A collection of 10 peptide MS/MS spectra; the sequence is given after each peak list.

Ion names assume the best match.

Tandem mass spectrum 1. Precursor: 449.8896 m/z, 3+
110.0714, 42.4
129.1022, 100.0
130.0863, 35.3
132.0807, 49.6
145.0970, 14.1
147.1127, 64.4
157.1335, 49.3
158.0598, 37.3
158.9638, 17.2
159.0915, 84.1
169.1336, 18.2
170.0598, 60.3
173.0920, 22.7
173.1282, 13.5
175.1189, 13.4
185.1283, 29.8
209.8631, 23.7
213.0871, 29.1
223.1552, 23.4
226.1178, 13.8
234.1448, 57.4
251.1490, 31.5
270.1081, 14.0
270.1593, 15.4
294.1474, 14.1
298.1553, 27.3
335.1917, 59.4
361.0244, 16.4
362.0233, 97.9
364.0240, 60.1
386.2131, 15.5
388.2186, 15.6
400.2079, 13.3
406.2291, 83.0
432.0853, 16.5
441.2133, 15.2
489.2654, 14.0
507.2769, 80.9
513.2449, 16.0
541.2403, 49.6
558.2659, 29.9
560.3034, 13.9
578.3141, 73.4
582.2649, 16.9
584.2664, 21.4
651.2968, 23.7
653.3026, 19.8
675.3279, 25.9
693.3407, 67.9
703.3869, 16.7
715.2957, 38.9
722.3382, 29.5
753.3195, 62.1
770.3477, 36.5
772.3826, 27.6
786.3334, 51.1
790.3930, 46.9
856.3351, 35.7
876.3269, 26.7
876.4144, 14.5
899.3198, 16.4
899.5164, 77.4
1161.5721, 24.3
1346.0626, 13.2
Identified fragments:
  147.1127 y_1
  234.1448 y_2
  335.1917 y_3
  406.2291 y_4
  507.2769 y_5
  578.3141 y_6
  693.3407 y_7
  790.3930 y_8
  1161.5721 y_12
  558.2659 b_5
  770.3477 b_7
  129.1022 y_1-H2O
  130.0863 y_1-NH3
  388.2186 y_4-H2O
  489.2654 y_5-H2O
  560.3034 y_6-H2O
  675.3279 y_7-H2O
  772.3826 y_8-H2O
  298.1553 b_2-NH3
  541.2403 b_5-NH3
  753.3195 b_7-NH3
  145.0970 int. AT-CO
  173.0920 int. AT
  213.0871 int. PD
  226.1178 int. AGP
  270.1081 int. GPD
  159.0915 imm(W)
Peptide matches:
1) WKDAGPDATATSK	confident
Modifications: none
Error: +0.2 ppm
Matched intensity: 52%
Backbone bonds with an ion: 9 of 12
Protein match: Peptide/opine/nickel ABC uptake transporter, substrate-binding protein (NVIE_016160, A0A060HK31)
Protein positions: 477-489

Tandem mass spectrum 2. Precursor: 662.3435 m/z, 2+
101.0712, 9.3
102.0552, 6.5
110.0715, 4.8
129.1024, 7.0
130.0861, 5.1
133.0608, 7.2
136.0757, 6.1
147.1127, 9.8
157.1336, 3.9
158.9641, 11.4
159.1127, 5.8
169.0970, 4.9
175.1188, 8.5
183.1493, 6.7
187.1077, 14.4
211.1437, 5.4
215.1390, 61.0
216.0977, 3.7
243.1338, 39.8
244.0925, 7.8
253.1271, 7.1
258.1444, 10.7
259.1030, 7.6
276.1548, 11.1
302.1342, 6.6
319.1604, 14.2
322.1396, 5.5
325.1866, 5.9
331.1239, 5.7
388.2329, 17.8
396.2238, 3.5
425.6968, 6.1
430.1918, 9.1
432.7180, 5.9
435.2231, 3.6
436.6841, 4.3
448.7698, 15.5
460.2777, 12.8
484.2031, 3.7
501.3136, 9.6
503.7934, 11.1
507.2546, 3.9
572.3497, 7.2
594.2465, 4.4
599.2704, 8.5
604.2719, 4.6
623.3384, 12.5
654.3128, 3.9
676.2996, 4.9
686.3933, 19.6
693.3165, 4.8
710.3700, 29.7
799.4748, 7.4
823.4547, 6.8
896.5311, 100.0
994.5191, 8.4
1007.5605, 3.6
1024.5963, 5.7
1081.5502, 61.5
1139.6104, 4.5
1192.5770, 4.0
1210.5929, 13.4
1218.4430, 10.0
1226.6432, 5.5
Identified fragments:
  147.1127 y_1
  276.1548 y_2
  460.2777 y_4
  623.3384 y_5
  710.3700 y_6
  823.4547 y_7
  994.5191 y_9
  1081.5502 y_10
  1210.5929 y_11
  243.1338 b_2
  129.1024 y_1-H2O
  130.0861 y_1-NH3
  258.1444 y_2-H2O
  1192.5770 y_11-H2O
  484.2031 b_5-NH3
  215.1390 a_2
  259.1030 int. SGN
  322.1396 int. SYA
  435.2231 int. LSYA
  102.0552 imm(E)
  136.0757 imm(Y)
Peptide matches:
1) IESGNLSYAIEK	confident
Modifications: none
Error: +0.5 ppm
Matched intensity: 44%
Backbone bonds with an ion: 9 of 11
Protein match: histidine kinase (NVIE_005590, A0A060HDF3)
Protein positions: 395-406

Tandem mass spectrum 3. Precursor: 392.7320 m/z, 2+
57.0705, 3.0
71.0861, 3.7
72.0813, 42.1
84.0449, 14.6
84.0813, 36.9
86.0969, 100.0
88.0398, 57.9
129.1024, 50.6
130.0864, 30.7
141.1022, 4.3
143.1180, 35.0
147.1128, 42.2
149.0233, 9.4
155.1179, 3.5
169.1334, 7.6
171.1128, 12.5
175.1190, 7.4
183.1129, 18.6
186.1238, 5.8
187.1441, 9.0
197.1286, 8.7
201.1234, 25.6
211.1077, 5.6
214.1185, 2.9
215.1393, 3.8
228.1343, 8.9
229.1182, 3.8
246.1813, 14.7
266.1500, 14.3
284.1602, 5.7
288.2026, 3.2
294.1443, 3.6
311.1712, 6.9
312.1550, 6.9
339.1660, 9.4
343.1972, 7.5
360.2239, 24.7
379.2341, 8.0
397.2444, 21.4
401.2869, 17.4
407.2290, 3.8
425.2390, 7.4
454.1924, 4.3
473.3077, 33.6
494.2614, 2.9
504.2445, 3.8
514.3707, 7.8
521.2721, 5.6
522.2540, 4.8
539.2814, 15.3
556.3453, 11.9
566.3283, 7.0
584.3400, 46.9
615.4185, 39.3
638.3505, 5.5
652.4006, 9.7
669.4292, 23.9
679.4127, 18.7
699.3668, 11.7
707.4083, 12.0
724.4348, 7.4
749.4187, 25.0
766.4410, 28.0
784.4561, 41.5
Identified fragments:
  147.1128 y_1
  246.1813 y_2
  311.1712 b_3
  539.2814 b_5
  638.3505 b_6
  129.1024 y_1-H2O
  130.0864 y_1-NH3
  294.1443 b_3-NH3
  521.2721 b_5-H2O
  522.2540 b_5-NH3
  84.0449 a_1
  784.4561 precursor
  72.0813 imm(V)
  84.0813 imm(K-NH3)
  86.0969 imm(L/I)
  88.0398 imm(D)
Peptide matches:
1) [-17.0265]-QAKDLVK	fairly confident
Modifications: cyclisation to pyroglutamate on the N-terminus
Error: +0.5 ppm
Matched intensity: 44%
Backbone bonds with an ion: 3 of 6
Protein match: C2H2-type domain-containing protein (NVIE_023820, A0A060HMD4)
Protein positions: 50-56

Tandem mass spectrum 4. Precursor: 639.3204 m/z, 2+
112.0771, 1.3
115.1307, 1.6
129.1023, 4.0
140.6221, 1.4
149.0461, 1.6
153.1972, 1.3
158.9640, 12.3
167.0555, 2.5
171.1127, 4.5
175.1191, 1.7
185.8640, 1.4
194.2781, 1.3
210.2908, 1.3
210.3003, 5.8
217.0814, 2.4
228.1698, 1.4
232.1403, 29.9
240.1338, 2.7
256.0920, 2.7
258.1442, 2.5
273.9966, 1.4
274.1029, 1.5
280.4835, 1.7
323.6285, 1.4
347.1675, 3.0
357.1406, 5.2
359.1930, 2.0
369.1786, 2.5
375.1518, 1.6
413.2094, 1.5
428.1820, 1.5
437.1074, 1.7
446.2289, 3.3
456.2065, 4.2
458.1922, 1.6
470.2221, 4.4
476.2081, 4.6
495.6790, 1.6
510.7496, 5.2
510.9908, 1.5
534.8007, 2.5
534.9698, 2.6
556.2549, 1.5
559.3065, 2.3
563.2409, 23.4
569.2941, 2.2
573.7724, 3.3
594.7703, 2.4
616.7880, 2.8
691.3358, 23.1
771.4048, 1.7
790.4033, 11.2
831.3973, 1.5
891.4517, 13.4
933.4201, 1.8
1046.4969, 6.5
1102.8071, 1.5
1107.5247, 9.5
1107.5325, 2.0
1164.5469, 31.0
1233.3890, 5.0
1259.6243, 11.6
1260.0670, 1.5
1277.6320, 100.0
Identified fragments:
  175.1191 y_1
  232.1403 y_2
  347.1675 y_3
  476.2081 y_4
  563.2409 y_5
  691.3358 y_6
  790.4033 y_7
  891.4517 y_8
  446.2289 y_8++
  510.7496 y_9++
  1107.5247 y_10
  1164.5469 y_11
  171.1127 b_2
  258.1442 b_3
  1046.4969 b_10
  573.7724 y_11-H2O++
  240.1338 b_3-H2O
  369.1786 b_4-H2O
  470.2221 b_5-H2O
  569.2941 b_6-H2O
  1277.6320 precursor
  217.0814 int. SE
  228.1698 int. VK
  256.0920 int. GSE-H2O
  274.1029 int. GSE
  375.1518 int. GSET
Peptide matches:
1) IGSETVKSEDGR	confident
Modifications: none
Error: +0.3 ppm
Matched intensity: 75%
Backbone bonds with an ion: 11 of 11
Protein match: DNA/RNA-binding protein Alba (albA2, A0A060HN46)
Protein positions: 85-96

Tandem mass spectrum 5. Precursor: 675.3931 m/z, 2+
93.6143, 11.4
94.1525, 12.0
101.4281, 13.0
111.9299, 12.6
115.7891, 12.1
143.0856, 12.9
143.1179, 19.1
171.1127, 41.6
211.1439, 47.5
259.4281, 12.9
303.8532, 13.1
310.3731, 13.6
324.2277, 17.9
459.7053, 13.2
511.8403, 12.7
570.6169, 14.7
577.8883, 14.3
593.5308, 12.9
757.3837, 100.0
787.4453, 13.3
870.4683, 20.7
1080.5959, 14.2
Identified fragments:
  757.3837 y_7
  870.4683 y_8
  1080.5959 y_10
  171.1127 b_2
  143.1179 a_2
  211.1439 int. PL
  324.2277 int. PLL
Peptide matches:
1) AVVPLLPQDAQAK	fairly confident
Modifications: none
Error: +0.1 ppm
Matched intensity: 57%
Backbone bonds with an ion: 4 of 12
Protein match: Beta propeller domain containing protein (NVIE_002220, A0A060HML7)
Protein positions: 374-386

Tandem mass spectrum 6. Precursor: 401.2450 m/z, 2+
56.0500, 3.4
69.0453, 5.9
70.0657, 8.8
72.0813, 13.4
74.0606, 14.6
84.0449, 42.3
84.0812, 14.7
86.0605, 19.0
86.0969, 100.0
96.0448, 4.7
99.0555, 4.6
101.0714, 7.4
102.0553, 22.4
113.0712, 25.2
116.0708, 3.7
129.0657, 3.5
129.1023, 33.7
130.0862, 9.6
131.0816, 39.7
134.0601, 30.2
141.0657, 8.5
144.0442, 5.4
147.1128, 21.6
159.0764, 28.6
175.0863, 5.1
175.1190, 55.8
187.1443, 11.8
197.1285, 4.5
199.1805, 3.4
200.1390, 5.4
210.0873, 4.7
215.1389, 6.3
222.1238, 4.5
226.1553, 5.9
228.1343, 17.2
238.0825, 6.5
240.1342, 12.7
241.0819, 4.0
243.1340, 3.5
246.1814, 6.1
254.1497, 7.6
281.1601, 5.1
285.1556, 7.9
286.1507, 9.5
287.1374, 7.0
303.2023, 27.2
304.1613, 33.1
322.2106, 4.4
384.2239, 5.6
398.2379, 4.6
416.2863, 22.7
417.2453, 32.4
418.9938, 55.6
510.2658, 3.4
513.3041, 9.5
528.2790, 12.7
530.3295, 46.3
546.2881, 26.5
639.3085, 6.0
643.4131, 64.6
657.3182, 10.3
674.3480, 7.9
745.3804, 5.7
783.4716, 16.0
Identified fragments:
  147.1128 y_1
  246.1814 y_2
  303.2023 y_3
  416.2863 y_4
  530.3295 y_5
  643.4131 y_6
  322.2106 y_6++
  159.0764 b_2
  129.1023 y_1-H2O
  130.0862 y_1-NH3
  513.3041 y_5-NH3
  141.0657 b_2-H2O
  254.1497 b_3-H2O
  131.0816 a_2
  285.1556 int. NIG
  384.2239 int. NIGV
  398.2379 int. LNIG
  72.0813 imm(V)
  74.0606 imm(T)
  84.0812 imm(K-NH3)
  86.0969 imm(L/I)
Peptide matches:
1) GTLNIGVK	confident
Modifications: none
Error: -0.2 ppm
Matched intensity: 46%
Backbone bonds with an ion: 6 of 7
Protein match: Peptide/opine/nickel ABC uptake transporter, substrate-binding protein (NVIE_016160, A0A060HK31)
Protein positions: 396-403

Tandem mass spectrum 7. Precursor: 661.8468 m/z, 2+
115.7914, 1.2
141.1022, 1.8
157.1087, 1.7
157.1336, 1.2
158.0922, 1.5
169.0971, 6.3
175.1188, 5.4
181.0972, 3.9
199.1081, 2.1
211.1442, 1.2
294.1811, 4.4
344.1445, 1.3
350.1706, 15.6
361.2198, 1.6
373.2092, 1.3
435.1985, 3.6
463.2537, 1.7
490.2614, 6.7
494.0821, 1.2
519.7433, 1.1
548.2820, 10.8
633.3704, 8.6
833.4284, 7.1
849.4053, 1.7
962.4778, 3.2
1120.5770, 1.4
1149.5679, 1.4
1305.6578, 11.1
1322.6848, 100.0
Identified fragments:
  175.1188 y_1
  361.2198 y_3
  490.2614 y_4
  849.4053 y_7
  833.4284 b_7
  962.4778 b_8
  157.1087 y_1-H2O
  158.0922 y_1-NH3
  1149.5679 y_10-NH3
  1322.6848 precursor
Peptide matches:
1) RGFLPFDESVR	fairly confident
Modifications: none
Error: +0.9 ppm
Matched intensity: 62%
Backbone bonds with an ion: 4 of 10
Protein match: Uncharacterized protein (NVIE_004910, A0A060HM83)
Protein positions: 35-45

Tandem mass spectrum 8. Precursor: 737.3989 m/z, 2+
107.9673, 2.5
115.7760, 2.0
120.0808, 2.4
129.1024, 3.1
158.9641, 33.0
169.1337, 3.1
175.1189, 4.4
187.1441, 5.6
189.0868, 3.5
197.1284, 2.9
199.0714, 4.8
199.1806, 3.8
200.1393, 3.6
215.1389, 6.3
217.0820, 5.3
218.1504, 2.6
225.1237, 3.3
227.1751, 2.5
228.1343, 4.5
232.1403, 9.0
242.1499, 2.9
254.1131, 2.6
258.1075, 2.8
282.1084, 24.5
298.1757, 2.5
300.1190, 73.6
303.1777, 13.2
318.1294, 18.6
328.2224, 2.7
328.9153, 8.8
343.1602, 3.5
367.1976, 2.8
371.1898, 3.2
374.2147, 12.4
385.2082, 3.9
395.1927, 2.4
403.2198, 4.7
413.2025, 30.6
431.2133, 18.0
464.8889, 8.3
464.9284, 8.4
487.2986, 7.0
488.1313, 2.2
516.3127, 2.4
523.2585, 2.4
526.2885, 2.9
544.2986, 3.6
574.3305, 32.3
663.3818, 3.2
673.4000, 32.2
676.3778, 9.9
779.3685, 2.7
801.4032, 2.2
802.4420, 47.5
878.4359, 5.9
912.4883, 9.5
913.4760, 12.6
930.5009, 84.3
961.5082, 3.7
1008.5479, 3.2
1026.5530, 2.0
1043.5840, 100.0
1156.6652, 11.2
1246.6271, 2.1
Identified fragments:
  175.1189 y_1
  232.1403 y_2
  303.1777 y_3
  374.2147 y_4
  487.2986 y_5
  574.3305 y_6
  673.4000 y_7
  802.4420 y_8
  930.5009 y_9
  1043.5840 y_10
  1156.6652 y_11
  217.0820 b_2
  318.1294 b_3
  431.2133 b_4
  544.2986 b_5
  801.4032 b_7
  912.4883 y_9-H2O
  913.4760 y_9-NH3
  1026.5530 y_10-NH3
  199.0714 b_2-H2O
  300.1190 b_3-H2O
  413.2025 b_4-H2O
  526.2885 b_5-H2O
  189.0868 a_2
  403.2198 a_4
  187.1441 int. TI-CO
  197.1284 int. TI-H2O
  199.1806 int. IL-CO
  215.1389 int. TI
  227.1751 int. IL
  242.1499 int. LQ
  258.1075 int. QE
  328.2224 int. TIL
  371.1898 int. LQE
Peptide matches:
1) DTTILQEVSLAAGR	confident
Modifications: none
Error: -0.2 ppm
Matched intensity: 78%
Backbone bonds with an ion: 12 of 13
Protein match: Uncharacterized protein (NVIE_028180, A0A060HVK9)
Protein positions: 36-49

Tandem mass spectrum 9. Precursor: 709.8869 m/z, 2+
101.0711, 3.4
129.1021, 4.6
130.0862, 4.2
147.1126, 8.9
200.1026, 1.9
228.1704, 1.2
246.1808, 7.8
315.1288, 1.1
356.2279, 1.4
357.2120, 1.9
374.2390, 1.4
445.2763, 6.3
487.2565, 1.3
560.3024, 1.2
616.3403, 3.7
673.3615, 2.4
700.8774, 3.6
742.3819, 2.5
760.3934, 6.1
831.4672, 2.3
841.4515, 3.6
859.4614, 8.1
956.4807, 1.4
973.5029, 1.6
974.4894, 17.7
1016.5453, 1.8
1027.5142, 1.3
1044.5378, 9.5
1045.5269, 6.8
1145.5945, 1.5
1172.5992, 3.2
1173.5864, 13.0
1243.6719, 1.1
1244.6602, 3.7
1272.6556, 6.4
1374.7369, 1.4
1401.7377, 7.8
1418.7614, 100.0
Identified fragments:
  147.1126 y_1
  246.1808 y_2
  374.2390 y_3
  445.2763 y_4
  616.3403 b_6
  673.3615 b_7
  760.3934 b_8
  859.4614 b_9
  973.5029 b_10
  487.2565 b_10++
  1044.5378 b_11
  1172.5992 b_12
  129.1021 y_1-H2O
  130.0862 y_1-NH3
  228.1704 y_2-H2O
  356.2279 y_3-H2O
  357.2120 y_3-NH3
  1243.6719 y_13-H2O
  742.3819 b_8-H2O
  841.4515 b_9-H2O
  956.4807 b_10-NH3
  1027.5142 b_11-NH3
  831.4672 a_9
  1016.5453 a_11
  700.8774 precursor-NH3++
  101.0711 imm(Q)
Peptide matches:
1) RGTTSLGSVNAQVK selected as M+1	fairly confident
Modifications: none
Matched intensity: 37%
Backbone bonds with an ion: 8 of 13

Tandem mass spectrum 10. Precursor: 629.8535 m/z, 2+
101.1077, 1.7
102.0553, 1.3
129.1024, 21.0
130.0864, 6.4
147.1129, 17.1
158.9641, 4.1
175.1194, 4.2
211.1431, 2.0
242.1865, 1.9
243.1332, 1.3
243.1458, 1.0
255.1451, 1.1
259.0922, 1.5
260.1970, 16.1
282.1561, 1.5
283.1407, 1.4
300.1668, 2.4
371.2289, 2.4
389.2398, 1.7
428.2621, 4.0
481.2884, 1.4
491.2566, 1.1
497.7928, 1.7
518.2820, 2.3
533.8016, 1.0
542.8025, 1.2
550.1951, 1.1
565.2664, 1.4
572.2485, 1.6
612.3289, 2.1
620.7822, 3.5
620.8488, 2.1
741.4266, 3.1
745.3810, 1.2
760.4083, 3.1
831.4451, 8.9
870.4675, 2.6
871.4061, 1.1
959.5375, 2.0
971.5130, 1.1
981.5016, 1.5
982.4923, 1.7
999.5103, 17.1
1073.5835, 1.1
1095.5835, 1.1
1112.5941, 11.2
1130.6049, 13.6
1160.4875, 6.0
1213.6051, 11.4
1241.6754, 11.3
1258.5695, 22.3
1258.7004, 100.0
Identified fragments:
  147.1129 y_1
  260.1970 y_2
  389.2398 y_3
  518.2820 y_4
  760.4083 y_6
  831.4451 y_7
  959.5375 y_8
  1073.5835 y_9
  1130.6049 y_10
  300.1668 b_3
  428.2621 b_4
  741.4266 b_7
  870.4675 b_8
  999.5103 b_9
  1112.5941 b_10
  129.1024 y_1-H2O
  130.0864 y_1-NH3
  242.1865 y_2-H2O
  371.2289 y_3-H2O
  282.1561 b_3-H2O
  283.1407 b_3-NH3
  481.2884 b_5-H2O
  981.5016 b_9-H2O
  982.4923 b_9-NH3
  491.2566 b_9-H2O++
  101.1077 a_1
  971.5130 a_9
  620.8488 precursor-H2O++
  1258.7004 precursor
  102.0553 imm(E)
Peptide matches:
1) KGNKAEIEELK	confident
Modifications: none
Error: -0.3 ppm
Matched intensity: 75%
Backbone bonds with an ion: 9 of 10
Protein match: Putative membrane protein (NVIE_013870, A0A060HPZ7)
Protein positions: 82-92

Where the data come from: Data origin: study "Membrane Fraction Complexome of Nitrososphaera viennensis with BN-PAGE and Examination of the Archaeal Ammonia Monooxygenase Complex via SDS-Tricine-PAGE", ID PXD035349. The sample comes from Nitrososphaera viennensis EN76. enzyme=trypsin. The instrument in this experiment was Q Exactive HF. The software merged each recognised isotope cluster into one peak at charge 1.